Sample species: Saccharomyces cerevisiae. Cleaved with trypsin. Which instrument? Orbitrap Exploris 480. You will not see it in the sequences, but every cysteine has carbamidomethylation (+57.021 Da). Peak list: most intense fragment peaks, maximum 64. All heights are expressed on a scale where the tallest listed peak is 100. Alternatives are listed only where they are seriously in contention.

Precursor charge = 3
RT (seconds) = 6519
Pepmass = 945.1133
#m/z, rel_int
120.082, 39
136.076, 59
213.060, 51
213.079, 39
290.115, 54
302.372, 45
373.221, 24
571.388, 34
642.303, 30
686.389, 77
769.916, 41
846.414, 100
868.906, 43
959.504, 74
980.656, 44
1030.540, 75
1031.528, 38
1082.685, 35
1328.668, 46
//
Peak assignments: y7 846.41 | y6 686.39 | y9 1030.54 | y8 959.50 | imm(Y) 136.08 | int AAM(+15.99) 290.12 | imm(F) 120.08
Ranking: {"NSVYM(+15.99)GSAAM(+15.99)AEFLADIALCPLEATR": "60%"}